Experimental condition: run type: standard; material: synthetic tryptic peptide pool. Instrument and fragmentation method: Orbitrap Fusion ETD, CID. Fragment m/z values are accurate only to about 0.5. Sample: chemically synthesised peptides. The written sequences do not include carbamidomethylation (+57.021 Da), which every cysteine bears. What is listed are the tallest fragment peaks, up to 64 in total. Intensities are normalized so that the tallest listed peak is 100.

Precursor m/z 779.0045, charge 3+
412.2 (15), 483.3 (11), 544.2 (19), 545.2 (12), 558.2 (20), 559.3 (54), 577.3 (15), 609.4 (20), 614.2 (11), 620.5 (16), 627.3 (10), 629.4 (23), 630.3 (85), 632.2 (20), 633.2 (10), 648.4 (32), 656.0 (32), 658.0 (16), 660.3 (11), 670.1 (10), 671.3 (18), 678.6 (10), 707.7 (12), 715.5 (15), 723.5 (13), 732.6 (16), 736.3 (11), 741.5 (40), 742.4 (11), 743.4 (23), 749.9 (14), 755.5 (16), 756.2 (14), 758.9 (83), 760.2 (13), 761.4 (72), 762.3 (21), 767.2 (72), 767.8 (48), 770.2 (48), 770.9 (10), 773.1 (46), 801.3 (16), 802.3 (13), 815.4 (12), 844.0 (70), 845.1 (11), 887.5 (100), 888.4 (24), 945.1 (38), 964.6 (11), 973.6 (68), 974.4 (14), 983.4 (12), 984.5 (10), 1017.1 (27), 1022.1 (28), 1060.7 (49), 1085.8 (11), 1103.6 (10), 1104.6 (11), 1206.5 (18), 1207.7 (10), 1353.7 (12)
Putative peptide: QSSSGDSGISDAMEELEEAHQK
Assignment confidence: firm
PTMs: none
Molecular formula: C92H147N27O42S
Theoretical neutral mass: 2333.9918 Da
Precursor error: -0.0 ppm
Intensity explained: 48%
Cleavages seen: 13 of 21
Residues whose order the peaks leave open: Q1-S2, A12-E14, E15-E18, H20-K22
Peak annotations: 412.2 = y3; 483.3 = y4; 544.2 = b6-H2O or y14+++; 630.3 = y17+++; 632.2 = b7-NH3; 633.2 = b7-NH3 iso1; 658.0 = y11++; 678.6 = y19+++; 715.5 = y12++; 741.5 = y6 or b15++; 758.9 = y13++; 773.1 = parent-H2O+++; 801.3 = b9-H2O; 815.4 = y14++; 844.0 = y15++; 887.5 = y16++; 945.1 = y17++; 973.6 = y18++; 983.4 = y8; 1017.1 = y19++; 1022.1 = b20-H2O++; 1060.7 = y20++